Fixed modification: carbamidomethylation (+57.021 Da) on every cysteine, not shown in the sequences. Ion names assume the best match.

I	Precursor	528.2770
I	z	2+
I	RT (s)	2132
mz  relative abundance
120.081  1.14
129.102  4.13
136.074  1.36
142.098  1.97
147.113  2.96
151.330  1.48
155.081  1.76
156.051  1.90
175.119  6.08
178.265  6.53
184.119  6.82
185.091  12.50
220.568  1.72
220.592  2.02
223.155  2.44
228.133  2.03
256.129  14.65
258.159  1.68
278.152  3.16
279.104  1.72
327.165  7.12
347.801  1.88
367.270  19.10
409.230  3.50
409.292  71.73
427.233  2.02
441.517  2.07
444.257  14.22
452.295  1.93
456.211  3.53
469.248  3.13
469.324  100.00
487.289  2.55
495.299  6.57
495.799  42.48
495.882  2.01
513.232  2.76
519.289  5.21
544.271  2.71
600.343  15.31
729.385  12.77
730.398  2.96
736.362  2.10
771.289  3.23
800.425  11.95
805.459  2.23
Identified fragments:
* 175.12 = y1
* 185.09 = b2
* 228.13 = a3
* 256.13 = b3
* 258.16 = y2-H2O
* 327.17 = b4
* 427.23 = y4-NH3
* 444.26 = y4
* 456.21 = b5
* 513.23 = b6
* 600.34 = y6
* 729.39 = y7
* 800.43 = y8
Top candidate: (+42.01)-AAAAEGVPATR
ID confidence: firm
Calculated mass: 1054.5407 Da
Explained intensity: 25%
Bond coverage: 7 of 10
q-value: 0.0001
Source protein: Biogenesis of lysosome-related organelles complex 1 subunit 2 (Bloc1s2, Q9CWG9)
Residues: 2-12
Taxon: Mus musculus
Stretches of unproven order: A1-A2, P8-T10

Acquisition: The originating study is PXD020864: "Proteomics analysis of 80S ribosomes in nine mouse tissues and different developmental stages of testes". The sample was taken from Mus musculus. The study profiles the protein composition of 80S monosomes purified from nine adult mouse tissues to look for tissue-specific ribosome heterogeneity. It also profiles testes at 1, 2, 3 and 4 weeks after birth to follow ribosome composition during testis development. Sample conditions: material: liver; time: adult; extract: 80S ribosome (monosome) proteins. Proteolytic enzyme: trypsin. Run on Orbitrap Fusion Lumos, fragmented with HCD.